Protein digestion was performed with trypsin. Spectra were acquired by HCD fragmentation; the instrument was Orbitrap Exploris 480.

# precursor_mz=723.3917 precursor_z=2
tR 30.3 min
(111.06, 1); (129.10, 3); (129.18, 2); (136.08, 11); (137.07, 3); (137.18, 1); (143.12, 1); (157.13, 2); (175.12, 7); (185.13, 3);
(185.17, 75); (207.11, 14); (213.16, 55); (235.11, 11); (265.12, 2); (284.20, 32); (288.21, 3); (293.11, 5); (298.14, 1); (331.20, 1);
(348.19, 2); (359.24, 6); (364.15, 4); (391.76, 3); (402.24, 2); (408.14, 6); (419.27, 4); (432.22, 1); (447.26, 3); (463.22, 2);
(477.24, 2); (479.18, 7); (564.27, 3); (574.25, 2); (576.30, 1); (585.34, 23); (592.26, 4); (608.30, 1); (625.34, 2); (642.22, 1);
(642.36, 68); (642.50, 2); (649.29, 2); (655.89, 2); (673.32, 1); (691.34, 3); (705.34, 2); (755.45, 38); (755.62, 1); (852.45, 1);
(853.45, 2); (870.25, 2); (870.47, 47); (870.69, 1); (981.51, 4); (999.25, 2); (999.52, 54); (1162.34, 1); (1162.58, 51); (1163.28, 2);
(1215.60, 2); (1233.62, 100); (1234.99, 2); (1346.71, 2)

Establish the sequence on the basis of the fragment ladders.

The precursor at m/z 723.3917 with charge 2+ has a neutral mass of 1444.769 Da.

The y series is read from the C-terminus and starts from water plus a proton (19.018):
y1 175.12: +156.10 = R
y2 288.21: +113.09 = L/I
y3 359.24: +71.03 = A
y5 585.34: +226.10 = a gap that fits E + P (order open)
y6 642.36: +57.02 = G
y7 755.45: +113.09 = L/I
y8 870.47: +115.02 = D
y9 999.52: +129.05 = E
y10 1162.58: +163.06 = Y
y11 1233.62: +71.04 = A
y12 1346.71: +113.09 = L/I
Beyond the last y ion, up to the whole peptide (MH+): 99.07 = V

b fragments, read from the N-terminus, starting with one proton (1.007):
b2 213.16: +212.15 = a gap that fits L/I + V (order open)
b3 284.20: +71.04 = A
b4 447.26: +163.06 = Y
b5 576.30: +129.04 = E
b6 691.34: +115.04 = D

Together the steps give VLAYEDLG[gap 226.10]ALR, with each open stretch written as its mass. L = Leu or Ile.

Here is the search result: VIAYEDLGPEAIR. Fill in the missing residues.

Gap 226.10 -> PE (226.095)
The whole peptide comes to 1444.756 Da, against 1444.769 measured.

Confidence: confident, 99%
What each peak is: Imm-Y = 136.08; int(IA-CO) = 157.13; y1 = 175.12; int(IA) = 185.13; a2 = 185.17; int(AY-CO) = 207.11; b2 = 213.16; int(AY) = 235.11; int(YE-CO) = 265.12; b3 = 284.20; y2 = 288.21; int(YE) = 293.11; int(PEA) = 298.14; int(IAY) = 348.19; y3 = 359.24; int(AYE) = 364.15; int(YED) = 408.14; a4 = 419.27; b4 = 447.26; int(IAYE) = 477.24; int(AYED) = 479.18; b5 = 576.30; y5 = 585.34; y11-H2O 2+ = 608.30; y6-NH3 = 625.34; y6 = 642.36; b6-H2O = 673.32; b6 = 691.34; y7 = 755.45; y8-NH3 = 853.45; y8 = 870.47; y9-H2O = 981.51; y9 = 999.52; y10 = 1162.58; y11-H2O = 1215.60; y11 = 1233.62; y12 = 1346.71